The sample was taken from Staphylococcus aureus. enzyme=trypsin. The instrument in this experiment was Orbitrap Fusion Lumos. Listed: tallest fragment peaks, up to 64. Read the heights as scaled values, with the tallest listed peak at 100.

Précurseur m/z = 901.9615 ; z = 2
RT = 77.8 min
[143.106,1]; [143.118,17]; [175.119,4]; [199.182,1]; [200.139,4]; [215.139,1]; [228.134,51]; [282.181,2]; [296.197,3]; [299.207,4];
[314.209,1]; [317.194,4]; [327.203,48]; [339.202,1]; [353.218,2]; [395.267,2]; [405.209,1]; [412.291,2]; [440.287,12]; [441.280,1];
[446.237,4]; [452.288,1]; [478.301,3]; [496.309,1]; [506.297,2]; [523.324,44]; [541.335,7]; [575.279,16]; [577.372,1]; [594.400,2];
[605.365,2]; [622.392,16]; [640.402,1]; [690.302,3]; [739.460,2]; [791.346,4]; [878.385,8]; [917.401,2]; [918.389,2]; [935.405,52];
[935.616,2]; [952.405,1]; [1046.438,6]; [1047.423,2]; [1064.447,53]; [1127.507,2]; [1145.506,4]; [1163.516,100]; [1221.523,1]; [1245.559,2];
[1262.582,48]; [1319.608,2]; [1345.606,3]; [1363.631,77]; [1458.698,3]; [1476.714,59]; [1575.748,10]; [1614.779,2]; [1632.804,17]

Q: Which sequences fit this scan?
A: [+57.0215]-IGVLTVVEGSTDEEAAR
How sure: 0.90

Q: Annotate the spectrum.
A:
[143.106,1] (?); [143.118,17] (a1); [175.119,4] (y1); [199.182,1] (?); [200.139,4] (a2); [215.139,1] (int. LT); [228.134,51] (b2); [282.181,2] (?); [296.197,3] (int. VLT-H2O); [299.207,4] (a3);
[314.209,1] (int. VLT); [317.194,4] (y3); [327.203,48] (b3); [339.202,1] (?); [353.218,2] (?); [395.267,2] (?); [405.209,1] (?); [412.291,2] (a4); [440.287,12] (b4); [441.280,1] (?);
[446.237,4] (y4); [452.288,1] (?); [478.301,3] (?); [496.309,1] (?); [506.297,2] (?); [523.324,44] (b5-H2O); [541.335,7] (b5); [575.279,16] (y5); [577.372,1] (?); [594.400,2] (?);
[605.365,2] (?); [622.392,16] (b6-H2O); [640.402,1] (b6); [690.302,3] (y6); [739.460,2] (?); [791.346,4] (y7); [878.385,8] (y8); [917.401,2] (y9-H2O); [918.389,2] (?); [935.405,52] (y9);
[935.616,2] (?); [952.405,1] (?); [1046.438,6] (y10-H2O); [1047.423,2] (y10-NH3); [1064.447,53] (y10); [1127.507,2] (?); [1145.506,4] (y11-H2O); [1163.516,100] (y11); [1221.523,1] (?); [1245.559,2] (y12-NH3);
[1262.582,48] (y12); [1319.608,2] (?); [1345.606,3] (?); [1363.631,77] (y13); [1458.698,3] (y14-H2O); [1476.714,59] (y14); [1575.748,10] (?); [1614.779,2] (?); [1632.804,17] (y16)

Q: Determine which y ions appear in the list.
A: y1, y3, y4, y5, y6, y7, y8, y9, y10, y11, y12, y13, y14 and y16.

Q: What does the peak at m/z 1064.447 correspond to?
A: At m/z 1064.447: y10, corresponding to the last 10 residues (EGSTDEEAAR), charge 1+.

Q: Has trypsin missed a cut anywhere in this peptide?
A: Count: 0.

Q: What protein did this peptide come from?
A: Elongation factor Ts (tsf, P64054), residues 163 to 179.